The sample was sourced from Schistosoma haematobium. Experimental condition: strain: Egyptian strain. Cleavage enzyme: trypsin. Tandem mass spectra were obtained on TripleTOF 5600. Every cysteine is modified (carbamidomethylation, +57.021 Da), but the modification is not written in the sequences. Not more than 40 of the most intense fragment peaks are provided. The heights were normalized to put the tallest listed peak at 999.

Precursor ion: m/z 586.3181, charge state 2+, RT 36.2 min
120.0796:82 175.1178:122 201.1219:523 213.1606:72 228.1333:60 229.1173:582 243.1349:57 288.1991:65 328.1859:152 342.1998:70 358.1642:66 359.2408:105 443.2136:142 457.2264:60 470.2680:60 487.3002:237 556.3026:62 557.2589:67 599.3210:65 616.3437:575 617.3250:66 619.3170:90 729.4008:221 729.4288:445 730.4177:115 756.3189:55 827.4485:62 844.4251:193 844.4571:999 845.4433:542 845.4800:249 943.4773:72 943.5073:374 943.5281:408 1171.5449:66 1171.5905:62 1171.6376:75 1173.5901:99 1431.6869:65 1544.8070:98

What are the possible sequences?
DLVDIEQAIR
How sure: confident, 99%

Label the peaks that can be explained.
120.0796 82 ?
175.1178 122 y1
201.1219 523 a2
213.1606 72 internal LV
228.1333 60 ?
229.1173 582 b2
243.1349 57 internal IE
288.1991 65 y2
328.1859 152 b3
342.1998 70 ?
358.1642 66 internal DIE
359.2408 105 y3
443.2136 142 b4
457.2264 60 ?
470.2680 60 y4-NH3
487.3002 237 y4
556.3026 62 b5
557.2589 67 ?
599.3210 65 y5-NH3
616.3437 575 y5
617.3250 66 ?
619.3170 90 ?
729.4008 221 ?
729.4288 445 y6
730.4177 115 ?
756.3189 55 ?
827.4485 62 ?
844.4251 193 ?
844.4571 999 y7
845.4433 542 ?
845.4800 249 ?
943.4773 72 ?
943.5073 374 ?
943.5281 408 y8
1171.5449 66 ?
1171.5905 62 ?
1171.6376 75 prec
1173.5901 99 ?
1431.6869 65 ?
1544.8070 98 ?

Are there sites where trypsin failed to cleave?
Zero.

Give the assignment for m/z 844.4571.
The ion y7 gives the peak at m/z 844.4571; it corresponds to the last 7 residues (DIEQAIR), charge 1+.

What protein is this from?
Alpha-soluble NSF attachment protein (MS3_00006587, A0A922LI21), residues 137 to 146 (shared; other genes: 1).

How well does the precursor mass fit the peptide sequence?
Theoretical m/z = 586.3195, thus error = -2.4 ppm.